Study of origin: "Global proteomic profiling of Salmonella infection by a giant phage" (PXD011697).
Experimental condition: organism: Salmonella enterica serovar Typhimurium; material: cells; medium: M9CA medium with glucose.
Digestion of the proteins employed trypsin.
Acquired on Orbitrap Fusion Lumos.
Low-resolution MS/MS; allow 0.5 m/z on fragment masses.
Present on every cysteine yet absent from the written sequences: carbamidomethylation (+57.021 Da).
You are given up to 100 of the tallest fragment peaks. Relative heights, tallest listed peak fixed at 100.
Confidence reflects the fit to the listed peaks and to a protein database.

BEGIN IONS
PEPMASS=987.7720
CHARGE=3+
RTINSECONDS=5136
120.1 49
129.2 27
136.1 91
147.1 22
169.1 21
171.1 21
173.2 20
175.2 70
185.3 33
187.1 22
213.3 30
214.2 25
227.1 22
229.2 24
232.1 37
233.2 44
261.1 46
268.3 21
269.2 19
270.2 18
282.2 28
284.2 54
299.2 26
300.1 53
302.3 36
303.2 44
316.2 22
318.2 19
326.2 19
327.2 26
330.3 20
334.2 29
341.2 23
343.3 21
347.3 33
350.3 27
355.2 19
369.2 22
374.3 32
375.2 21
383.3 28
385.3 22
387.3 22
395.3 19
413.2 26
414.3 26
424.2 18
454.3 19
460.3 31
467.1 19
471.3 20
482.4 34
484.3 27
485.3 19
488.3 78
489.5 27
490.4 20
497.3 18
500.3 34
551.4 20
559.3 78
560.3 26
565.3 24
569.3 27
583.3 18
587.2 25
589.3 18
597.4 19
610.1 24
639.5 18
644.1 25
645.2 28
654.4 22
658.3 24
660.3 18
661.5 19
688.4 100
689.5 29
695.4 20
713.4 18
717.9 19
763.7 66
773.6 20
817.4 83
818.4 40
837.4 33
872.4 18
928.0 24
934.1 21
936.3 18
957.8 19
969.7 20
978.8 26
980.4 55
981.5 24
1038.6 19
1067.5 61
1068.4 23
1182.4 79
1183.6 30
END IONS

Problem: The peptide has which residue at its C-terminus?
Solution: Residue: arginine (R).

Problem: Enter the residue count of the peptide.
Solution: 27 residues.

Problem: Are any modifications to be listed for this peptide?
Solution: No, none to report.

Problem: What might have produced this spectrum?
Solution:
  LFGEYYYSPDSLSSGIDSYEEANAGAR, 0.99

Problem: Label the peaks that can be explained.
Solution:
120.1: imm. F
136.1: imm. Y
175.2: y(1)+
233.2: a(2)+
261.1: b(2)+
300.1: b(3)-H2O+
303.2: y(3)+
318.2: b(3)+
374.3: y(4)+
471.3: y(5)-NH3+
488.3: y(5)+
559.3: y(6)+
560.3: y(6)+ 13C
688.4: y(7)+
689.5: y(7)+ 13C
763.7: y(15)++
817.4: y(8)+
818.4: y(8)+ 13C
936.3: b(7)+
980.4: y(9)+
981.5: y(9)+ 13C
1067.5: y(10)+
1068.4: y(10)+ 13C
1182.4: y(11)+
1183.6: y(11)+ 13C